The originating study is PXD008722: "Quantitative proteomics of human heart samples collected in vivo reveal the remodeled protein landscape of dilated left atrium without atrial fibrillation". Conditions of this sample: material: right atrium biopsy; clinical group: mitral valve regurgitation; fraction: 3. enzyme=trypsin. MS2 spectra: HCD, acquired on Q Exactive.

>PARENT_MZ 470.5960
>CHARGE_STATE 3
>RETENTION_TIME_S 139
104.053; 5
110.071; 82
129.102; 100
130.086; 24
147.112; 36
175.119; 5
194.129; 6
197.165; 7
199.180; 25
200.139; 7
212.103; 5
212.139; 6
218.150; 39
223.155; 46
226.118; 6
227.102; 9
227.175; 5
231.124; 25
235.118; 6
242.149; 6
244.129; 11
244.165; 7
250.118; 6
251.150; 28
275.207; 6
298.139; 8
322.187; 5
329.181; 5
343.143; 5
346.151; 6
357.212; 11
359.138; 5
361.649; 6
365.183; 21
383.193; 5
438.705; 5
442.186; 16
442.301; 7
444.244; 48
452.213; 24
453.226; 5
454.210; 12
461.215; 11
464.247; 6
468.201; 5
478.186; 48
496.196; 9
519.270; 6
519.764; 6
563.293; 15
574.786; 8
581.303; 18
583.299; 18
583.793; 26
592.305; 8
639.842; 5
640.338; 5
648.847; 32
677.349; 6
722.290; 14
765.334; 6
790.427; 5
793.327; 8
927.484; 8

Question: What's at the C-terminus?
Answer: K, lysine.

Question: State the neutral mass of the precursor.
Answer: Applying (m/z − 1.00728) × 3 yields 1408.766 Da.

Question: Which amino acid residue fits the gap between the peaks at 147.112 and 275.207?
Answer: Gap 128.095: lysine (K), residue mass 128.095.

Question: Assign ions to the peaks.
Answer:
147.11: y1 +K
275.21: y2 +K
790.43: y6
927.48: y7 +H
464.25: y7 2+
592.31: y9 2+ +QQ
648.85: y10 2+ +L
227.18: b2 +IL
129.10: y1-H2O
130.09: y1-NH3
519.27: y8-H2O 2+
519.76: y8-NH3 2+
583.30: y9-H2O 2+
583.79: y9-NH3 2+
639.84: y10-H2O 2+
640.34: y10-NH3 2+
199.18: a2
110.07: H immonium

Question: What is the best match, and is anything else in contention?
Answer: ILQQHEEEKKK (high, 99%)

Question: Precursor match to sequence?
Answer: Calculated m/z: 470.5964; error: -0.9 ppm.

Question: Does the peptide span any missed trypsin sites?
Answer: Missed cleavages: 2; C-terminal to K9 and K10.

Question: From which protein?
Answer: Coiled-coil domain-containing protein 69 (CCDC69, A6NI79), residues 63 to 73.